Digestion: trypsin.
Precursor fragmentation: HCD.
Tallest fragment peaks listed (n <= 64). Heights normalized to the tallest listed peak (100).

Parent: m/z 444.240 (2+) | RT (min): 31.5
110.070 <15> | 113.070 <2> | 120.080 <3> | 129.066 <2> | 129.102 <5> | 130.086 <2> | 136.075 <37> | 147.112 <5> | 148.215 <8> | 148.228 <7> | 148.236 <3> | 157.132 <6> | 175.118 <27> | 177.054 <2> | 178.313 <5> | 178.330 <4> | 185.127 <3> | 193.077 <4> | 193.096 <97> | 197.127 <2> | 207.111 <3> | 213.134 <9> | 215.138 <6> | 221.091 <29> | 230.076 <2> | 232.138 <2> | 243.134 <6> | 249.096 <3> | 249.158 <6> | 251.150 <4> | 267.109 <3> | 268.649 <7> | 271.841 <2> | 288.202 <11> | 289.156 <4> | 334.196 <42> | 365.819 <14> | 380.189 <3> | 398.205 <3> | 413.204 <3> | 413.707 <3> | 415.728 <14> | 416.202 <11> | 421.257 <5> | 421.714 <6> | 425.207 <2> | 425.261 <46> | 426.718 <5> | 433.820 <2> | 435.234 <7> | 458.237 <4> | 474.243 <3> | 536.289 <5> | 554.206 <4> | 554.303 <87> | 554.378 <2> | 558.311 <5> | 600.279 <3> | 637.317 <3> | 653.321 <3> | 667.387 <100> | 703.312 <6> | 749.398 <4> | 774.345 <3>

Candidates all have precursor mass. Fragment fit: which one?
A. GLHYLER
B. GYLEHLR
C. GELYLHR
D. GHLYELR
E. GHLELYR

Final answer: B, GYLEHLR.

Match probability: 99%
Peak labels: 175.118 y1 +R; 288.202 y2 +L; 425.261 y3 +H; 554.303 y4 +E; 667.387 y5 +L; 334.196 y5^2; 415.728 y6^2 +Y; 221.091 b2 +GY; 600.279 b5 +LEH; 536.289 y4-H2O; 268.649 y4-H2O^2; 193.096 a2; 435.234 precursor-H2O^2; 215.138 internal LE-CO; 243.134 internal LE; 249.096 internal EH-H2O; 251.150 internal HL; 267.109 internal EH; 380.189 internal LEH; 110.070 Imm-H; 136.075 Imm-Y